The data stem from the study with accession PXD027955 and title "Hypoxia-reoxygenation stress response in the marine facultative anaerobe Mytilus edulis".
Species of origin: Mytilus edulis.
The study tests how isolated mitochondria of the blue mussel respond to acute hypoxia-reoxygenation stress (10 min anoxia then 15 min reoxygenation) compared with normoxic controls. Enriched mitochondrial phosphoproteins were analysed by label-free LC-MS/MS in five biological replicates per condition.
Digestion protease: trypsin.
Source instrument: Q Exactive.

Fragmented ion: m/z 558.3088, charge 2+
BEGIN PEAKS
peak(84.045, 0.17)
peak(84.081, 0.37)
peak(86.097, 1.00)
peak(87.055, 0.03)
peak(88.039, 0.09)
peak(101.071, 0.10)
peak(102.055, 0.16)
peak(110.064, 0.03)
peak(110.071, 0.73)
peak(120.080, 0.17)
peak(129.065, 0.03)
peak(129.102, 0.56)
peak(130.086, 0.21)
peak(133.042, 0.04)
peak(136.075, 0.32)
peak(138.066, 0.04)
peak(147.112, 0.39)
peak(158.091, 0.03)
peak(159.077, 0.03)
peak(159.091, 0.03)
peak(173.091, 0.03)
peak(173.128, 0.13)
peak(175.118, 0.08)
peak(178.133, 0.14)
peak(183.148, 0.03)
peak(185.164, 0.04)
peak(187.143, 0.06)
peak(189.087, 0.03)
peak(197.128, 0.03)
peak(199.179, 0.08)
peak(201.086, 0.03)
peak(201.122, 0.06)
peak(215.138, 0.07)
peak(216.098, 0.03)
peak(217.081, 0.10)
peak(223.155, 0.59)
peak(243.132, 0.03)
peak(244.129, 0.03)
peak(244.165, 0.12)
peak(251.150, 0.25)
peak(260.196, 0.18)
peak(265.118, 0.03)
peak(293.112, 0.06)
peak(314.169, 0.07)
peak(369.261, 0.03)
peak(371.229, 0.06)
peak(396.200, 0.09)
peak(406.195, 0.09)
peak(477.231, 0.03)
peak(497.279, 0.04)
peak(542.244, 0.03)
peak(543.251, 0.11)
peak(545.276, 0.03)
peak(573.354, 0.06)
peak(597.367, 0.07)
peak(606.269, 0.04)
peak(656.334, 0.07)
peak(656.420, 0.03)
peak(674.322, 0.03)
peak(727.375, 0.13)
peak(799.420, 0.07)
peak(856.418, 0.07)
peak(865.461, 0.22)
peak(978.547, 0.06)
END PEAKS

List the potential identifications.
HIYEIAEIK (secure, 99%)

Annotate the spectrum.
{"immonium E-H2O": 84.045, "immonium K-NH3": 84.081, "immonium L/I": 86.097, "immonium E": 102.055, "immonium H": 110.071, "y1-H2O": 129.102, "y1-NH3": 130.086, "immonium Y": 136.075, "y1": 147.112, "internal AE-CO": 173.091, "internal AE": 201.086, "internal EI-CO": 215.138, "a2": 223.155, "internal EI": 243.132, "b2": 251.150, "y2": 260.196, "internal YE-CO": 265.118, "internal YE": 293.112, "internal EIA": 314.169, "y3-H2O": 371.229, "b3-H2O": 396.200, "internal IYE": 406.195, "internal YEIA": 477.231, "b4": 543.251, "y5": 573.354, "b5": 656.334, "b6": 727.375, "b7": 856.418, "y7": 865.461, "y8": 978.547}

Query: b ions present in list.
b2, b4, b5, b6 and b7.

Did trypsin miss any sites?
Zero.